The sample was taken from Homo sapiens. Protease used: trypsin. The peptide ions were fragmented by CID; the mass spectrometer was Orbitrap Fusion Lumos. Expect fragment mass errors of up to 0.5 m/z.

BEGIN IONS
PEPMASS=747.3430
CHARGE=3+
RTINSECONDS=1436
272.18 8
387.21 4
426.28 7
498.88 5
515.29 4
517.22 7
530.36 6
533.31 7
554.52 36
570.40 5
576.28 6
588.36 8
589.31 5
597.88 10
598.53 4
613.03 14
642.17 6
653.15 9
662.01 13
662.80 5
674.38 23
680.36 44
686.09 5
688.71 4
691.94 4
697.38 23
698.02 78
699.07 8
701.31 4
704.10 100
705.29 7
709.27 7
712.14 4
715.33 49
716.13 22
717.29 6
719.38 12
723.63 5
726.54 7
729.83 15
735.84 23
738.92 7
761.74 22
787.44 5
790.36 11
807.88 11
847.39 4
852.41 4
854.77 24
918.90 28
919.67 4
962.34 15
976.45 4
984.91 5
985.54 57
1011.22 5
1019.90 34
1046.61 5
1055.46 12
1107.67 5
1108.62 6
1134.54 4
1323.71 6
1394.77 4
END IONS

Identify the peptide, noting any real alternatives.
#1 (tmt)-M(ox)QAQM(ox)QQSQAQGEQSDAL, probability 99%

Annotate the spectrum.
533.31: y5 | 719.38: y7 | 847.39: y8 | 576.28: b3 | 704.10: b4 | 554.52: b7^2+ | 597.88: b8^2+ | 697.38: b10^2+ | 761.74: b11^2+ | 790.36: b12^2+ | 854.77: b13^2+ | 918.90: b14^2+ | 1019.90: b16^2+ | 1055.46: b17^2+ | 387.21: y4-18 | 701.31: y7-18 | 653.15: b9-18^2+ or b9-17^2+ | 662.01: b9^2+ or y6 | 962.34: b6-17 or b15^2+ | 705.29: b4 isotope

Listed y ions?
y5, y7 and y8.

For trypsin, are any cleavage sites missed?
Count: 0.